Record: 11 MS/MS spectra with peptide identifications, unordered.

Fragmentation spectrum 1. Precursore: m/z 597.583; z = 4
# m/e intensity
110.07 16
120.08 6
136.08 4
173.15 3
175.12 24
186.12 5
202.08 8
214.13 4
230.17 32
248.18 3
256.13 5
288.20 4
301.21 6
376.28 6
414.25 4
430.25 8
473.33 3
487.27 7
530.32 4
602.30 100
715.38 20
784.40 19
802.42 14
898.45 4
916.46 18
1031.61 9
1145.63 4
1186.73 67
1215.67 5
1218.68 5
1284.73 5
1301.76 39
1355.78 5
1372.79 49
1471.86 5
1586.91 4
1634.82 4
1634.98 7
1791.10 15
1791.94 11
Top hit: [+229.1629]-AEGDISNVAN[+0.9840]GFK[+229.1629]SHLIR
Match confidence: firm
Also possible: nothing close
Formula: C99[13C]8H173N27[15N]2O32
Theoretical neutral mass: 2386.3011 Da
Matched intensity: 81%
Taxon: Homo sapiens
Identified fragments:
602.30 b4
1186.73 y8
1372.79 y10
1301.76 y9
230.17 intact tag
175.12 y1
715.38 b5
784.40 b6-H2O
916.46 b7
110.07 immonium H
802.42 b6
202.08 int SN
430.25 b2
487.27 b3
301.21 b1
120.08 immonium F
1355.78 y10-NH3
1284.73 y9-NH3
1471.86 y11
288.20 y2
898.45 b7-H2O

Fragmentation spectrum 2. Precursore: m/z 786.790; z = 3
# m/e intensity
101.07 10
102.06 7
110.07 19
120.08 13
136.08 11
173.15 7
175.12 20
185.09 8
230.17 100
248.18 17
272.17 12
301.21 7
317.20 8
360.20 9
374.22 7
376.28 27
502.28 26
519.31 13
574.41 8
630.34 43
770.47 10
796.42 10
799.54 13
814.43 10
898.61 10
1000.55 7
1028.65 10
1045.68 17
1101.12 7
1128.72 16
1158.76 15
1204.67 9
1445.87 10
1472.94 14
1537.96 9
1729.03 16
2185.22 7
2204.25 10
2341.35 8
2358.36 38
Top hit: [+229.1629]-SGQQPSVGTEIFVGK[+229.1629]IPR
Match confidence: firm
Also possible: nothing close
Formula: C100[13C]8H178N26[15N]2O30
Theoretical neutral mass: 2357.3473 Da
Matched intensity: 64%
Taxon: Homo sapiens
Identified fragments:
230.17 intact tag
630.34 b4
2358.36 p
502.28 b3
175.12 y1
1045.68 y7
1729.03 y14
1158.76 y8
120.08 immonium F
799.54 y5
272.17 y2
814.43 b6
1028.65 y7-NH3
101.07 immonium Q
1445.87 y11
796.42 b6-H2O
898.61 y6
317.20 b1
374.22 b2
102.06 immonium E

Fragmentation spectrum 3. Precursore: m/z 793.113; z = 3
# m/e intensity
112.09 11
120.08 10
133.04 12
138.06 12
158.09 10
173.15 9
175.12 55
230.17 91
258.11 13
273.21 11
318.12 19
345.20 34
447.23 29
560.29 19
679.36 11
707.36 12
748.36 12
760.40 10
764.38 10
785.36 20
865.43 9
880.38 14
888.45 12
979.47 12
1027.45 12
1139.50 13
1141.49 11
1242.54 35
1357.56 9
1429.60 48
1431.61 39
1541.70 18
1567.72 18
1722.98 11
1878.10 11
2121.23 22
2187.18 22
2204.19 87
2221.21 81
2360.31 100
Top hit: QEIEK[+229.1629]FQK[+229.1629]QALEASNR
Match confidence: good
Also possible: nothing close
Formula: C98[13C]8H175N27[15N]2O32
Theoretical neutral mass: 2376.3167 Da
Matched intensity: 26%
Taxon: Homo sapiens
Identified fragments:
230.17 intact tag
175.12 y1
447.23 y4
258.11 b2
888.45 y8
1878.10 y12
112.09 immonium R-NH3
760.40 y7
158.09 y1-NH3
120.08 immonium F

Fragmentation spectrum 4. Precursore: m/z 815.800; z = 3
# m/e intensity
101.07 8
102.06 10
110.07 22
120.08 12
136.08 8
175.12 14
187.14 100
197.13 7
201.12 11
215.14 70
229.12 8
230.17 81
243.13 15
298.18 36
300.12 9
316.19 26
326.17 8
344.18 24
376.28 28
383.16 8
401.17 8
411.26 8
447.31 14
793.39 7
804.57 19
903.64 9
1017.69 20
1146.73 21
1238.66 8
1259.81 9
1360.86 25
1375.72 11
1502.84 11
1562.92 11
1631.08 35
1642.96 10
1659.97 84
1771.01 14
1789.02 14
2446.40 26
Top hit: TITLEVEPSDTIENVK[+229.1629]AK[+229.1629]
Match confidence: firm
Also possible: nothing close
Formula: C102[13C]8H187N23[15N]2O36
Theoretical neutral mass: 2444.3780 Da
Matched intensity: 81%
Identified fragments:
187.14 a2
1659.97 y11
230.17 intact tag
215.14 b2
298.18 b3-H2O
376.28 y1
316.19 b3
1360.86 y8
344.18 int TLE
1146.73 y6
1017.69 y5
804.57 y3
243.13 int LE
1789.02 y12
1771.01 y12-H2O
447.31 y2
201.12 int EV-CO
1562.92 y10
102.06 immonium E
1642.96 y11-NH3
300.12 int PSD
1259.81 y7
903.64 y4
411.26 b4-H2O
229.12 int EV
326.17 int VEP
401.17 int PSDT
197.13 b2-H2O

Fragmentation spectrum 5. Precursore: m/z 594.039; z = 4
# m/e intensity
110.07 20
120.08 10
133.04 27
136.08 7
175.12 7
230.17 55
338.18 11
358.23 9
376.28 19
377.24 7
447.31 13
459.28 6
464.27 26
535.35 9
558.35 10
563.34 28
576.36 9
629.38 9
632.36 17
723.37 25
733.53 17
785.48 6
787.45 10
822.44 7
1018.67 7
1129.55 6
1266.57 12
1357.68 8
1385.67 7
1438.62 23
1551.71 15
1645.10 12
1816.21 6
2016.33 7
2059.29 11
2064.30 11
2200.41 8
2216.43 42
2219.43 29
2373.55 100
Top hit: [+229.1629]-FSVC[+57.0215]VLGDQQHC[+57.0215]DEAK[+229.1629] with a sodium ion in place of a proton (+21.982 Da) (unlocalised)
Match confidence: good
Also possible: nothing close
Taxon: Homo sapiens
Identified fragments:
230.17 intact tag
563.34 b3
133.04 immonium C(cam)
464.27 b2
723.37 b4
1438.62 y10
110.07 immonium H
376.28 y1
1551.71 y11
447.31 y2
120.08 immonium F
558.35 y3-H2O
576.36 y3
535.35 a3
1357.68 a10
1385.67 b10
377.24 b1
822.44 b5
1129.55 b8

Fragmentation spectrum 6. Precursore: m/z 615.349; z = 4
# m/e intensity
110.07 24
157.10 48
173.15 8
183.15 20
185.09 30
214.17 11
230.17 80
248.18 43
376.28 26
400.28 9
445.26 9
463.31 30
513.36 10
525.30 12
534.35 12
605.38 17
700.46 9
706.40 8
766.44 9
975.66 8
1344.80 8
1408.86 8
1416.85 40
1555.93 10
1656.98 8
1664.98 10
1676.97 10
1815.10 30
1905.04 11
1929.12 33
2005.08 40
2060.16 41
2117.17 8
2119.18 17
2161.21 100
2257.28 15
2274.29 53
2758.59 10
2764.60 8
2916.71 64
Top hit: SPLTMDQIRPNTELK[+229.1629]EK[+229.1629]
Match confidence: firm
Also possible: nothing close
Formula: C101[13C]8H186N26[15N]2O33S
Theoretical neutral mass: 2457.3667 Da
Matched intensity: 51%
Taxon: Homo sapiens
Identified fragments:
2161.21 y14
230.17 intact tag
2274.29 y15
157.10 a2
2060.16 y13
1416.85 y8
1929.12 y12
185.09 b2
376.28 y1
2257.28 y15-NH3
1555.93 y9-NH3
975.66 y4

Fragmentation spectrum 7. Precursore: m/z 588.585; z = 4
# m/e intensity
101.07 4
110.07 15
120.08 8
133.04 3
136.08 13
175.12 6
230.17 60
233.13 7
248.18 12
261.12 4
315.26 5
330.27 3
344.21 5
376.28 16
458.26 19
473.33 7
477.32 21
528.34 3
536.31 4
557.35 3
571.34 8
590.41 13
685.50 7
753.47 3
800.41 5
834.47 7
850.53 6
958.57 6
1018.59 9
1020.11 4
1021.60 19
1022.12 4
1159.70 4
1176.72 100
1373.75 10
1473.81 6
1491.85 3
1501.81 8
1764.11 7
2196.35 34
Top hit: [+229.1629]-NNLNDSEK[+229.1629]QPYITK[+229.1629]
Match confidence: firm
Also possible: nothing close
Formula: C95[13C]12H174N23[15N]3O32
Theoretical neutral mass: 2350.3101 Da
Matched intensity: 41%
Taxon: Homo sapiens
Identified fragments:
230.17 intact tag
477.32 y2
458.26 b2
376.28 y1
136.08 immonium Y
590.41 y3
1373.75 b8
1501.81 b9
571.34 b3
1473.81 a9
850.53 y5
344.21 b1
800.41 b5
101.07 immonium Q
753.47 y4

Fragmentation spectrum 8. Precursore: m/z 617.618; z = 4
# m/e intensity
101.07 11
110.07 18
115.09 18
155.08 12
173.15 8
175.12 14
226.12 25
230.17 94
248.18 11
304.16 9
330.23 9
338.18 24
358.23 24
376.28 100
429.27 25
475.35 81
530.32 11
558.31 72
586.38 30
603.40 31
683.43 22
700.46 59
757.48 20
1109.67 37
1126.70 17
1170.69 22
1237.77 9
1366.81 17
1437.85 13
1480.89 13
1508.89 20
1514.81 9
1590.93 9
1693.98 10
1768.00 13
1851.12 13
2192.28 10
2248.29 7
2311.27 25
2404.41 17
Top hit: QAEPPK[+229.1629]K[+229.1629]EAATTGPQVK[+229.1629]
Match confidence: firm
Also possible: nothing close
Formula: C101[13C]12H190N25[15N]3O32
Theoretical neutral mass: 2466.4415 Da
Matched intensity: 58%
Taxon: Homo sapiens
Identified fragments:
376.28 y1
230.17 intact tag
475.35 y2
700.46 y4
603.40 y3
586.38 y3-NH3
226.12 int PQ
683.43 y4-NH3
757.48 y5
1508.89 b10
1366.81 b8
1437.85 b9
1768.00 b13
1480.89 a10
155.08 int GP
101.07 a1
1237.77 b7

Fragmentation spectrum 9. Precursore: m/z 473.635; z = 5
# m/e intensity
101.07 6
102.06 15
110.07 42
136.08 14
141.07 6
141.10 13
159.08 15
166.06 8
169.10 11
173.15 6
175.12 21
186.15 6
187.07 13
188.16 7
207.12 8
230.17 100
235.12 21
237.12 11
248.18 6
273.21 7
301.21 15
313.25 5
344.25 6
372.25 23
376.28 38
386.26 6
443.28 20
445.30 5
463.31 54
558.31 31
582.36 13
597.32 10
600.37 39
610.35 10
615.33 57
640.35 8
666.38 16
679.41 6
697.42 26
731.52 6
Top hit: [+229.1629]-AAADGPPAADGEDGQDPHSK[+229.1629]
Match confidence: good
Also possible: nothing close
Formula: C93[13C]8H156N26[15N]2O37
Theoretical neutral mass: 2363.1395 Da
Matched intensity: 81%
Taxon: Homo sapiens
Identified fragments:
230.17 intact tag
615.33 b5
463.31 y2
110.07 immonium H
600.37 y3
376.28 y1
558.31 b4
697.42 y4
372.25 b2
235.12 int PH
443.28 b3
301.21 b1
102.06 immonium E
159.08 int AD-CO
187.07 int AD
582.36 y3-H2O
141.10 int PA-CO
169.10 int PA
597.32 b5-H2O
207.12 int PH-CO
273.21 a1
101.07 immonium Q
679.41 y4-H2O
344.25 a2
445.30 y2-H2O

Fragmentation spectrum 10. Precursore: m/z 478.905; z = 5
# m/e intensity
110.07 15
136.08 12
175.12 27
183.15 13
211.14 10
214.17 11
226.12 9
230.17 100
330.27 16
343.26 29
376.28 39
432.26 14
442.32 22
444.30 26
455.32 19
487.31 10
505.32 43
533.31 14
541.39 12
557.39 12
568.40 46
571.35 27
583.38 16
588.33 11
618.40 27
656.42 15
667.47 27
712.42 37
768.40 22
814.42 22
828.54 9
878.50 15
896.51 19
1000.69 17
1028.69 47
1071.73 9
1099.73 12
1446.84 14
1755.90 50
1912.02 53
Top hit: K[+229.1629]PIVPQK[+229.1629]EPSPLLEK[+229.1629]
Match confidence: good
Also possible: nothing close
Formula: C103[13C]12H195N22[15N]3O28
Theoretical neutral mass: 2389.4917 Da
Matched intensity: 43%
Taxon: Homo sapiens
Identified fragments:
230.17 intact tag
568.40 b3
505.32 y2
376.28 y1
712.42 int PQK[+229.1629]E
667.47 b4
618.40 y3
896.51 int PQK[+229.1629]EPS
455.32 b2
583.38 int PQK[+229.1629]
330.27 a1
487.31 y2-H2O
828.54 y5

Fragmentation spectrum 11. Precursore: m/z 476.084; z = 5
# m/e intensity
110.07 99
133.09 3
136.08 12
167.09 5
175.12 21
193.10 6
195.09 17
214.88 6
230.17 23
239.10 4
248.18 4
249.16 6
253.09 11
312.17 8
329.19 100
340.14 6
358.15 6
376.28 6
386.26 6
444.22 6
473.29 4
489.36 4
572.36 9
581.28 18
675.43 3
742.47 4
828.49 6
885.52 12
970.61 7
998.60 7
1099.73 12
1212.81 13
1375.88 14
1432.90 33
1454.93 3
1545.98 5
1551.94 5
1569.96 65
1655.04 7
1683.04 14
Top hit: HGYIK[+229.1629]GIVK[+229.1629]DIIHDPGR
Match confidence: firm
Also possible: nothing close
Formula: C103[13C]8H180N28[15N]2O27
Theoretical neutral mass: 2375.3843 Da
Matched intensity: 79%
Taxon: Homo sapiens
Identified fragments:
329.19 y3
110.07 immonium H
1569.96 b10
230.17 intact tag
175.12 y1
581.28 y5
195.09 b2
1683.04 b11
885.52 b6
136.08 immonium Y
253.09 int HD
572.36 int VK[+229.1629]D
312.17 y3-NH3
998.60 b7
970.61 a7
1655.04 a11
358.15 b3
444.22 y4
828.49 b5
340.14 b3-H2O
167.09 a2
1551.94 b10-H2O
473.29 int K[+229.1629]D
1454.93 b9

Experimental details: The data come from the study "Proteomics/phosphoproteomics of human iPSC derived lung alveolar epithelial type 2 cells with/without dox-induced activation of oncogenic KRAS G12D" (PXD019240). Sample from Homo sapiens. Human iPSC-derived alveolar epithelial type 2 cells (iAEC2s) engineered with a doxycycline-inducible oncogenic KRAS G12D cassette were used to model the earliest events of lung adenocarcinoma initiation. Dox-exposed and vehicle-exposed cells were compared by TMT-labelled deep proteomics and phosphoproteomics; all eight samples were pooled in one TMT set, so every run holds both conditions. The proteins were cleaved with trypsin. Instrument used: Q Exactive HF-X. The peak lists were processed by MaxQuant, which moves fragments of known charge to their 1+ m/z.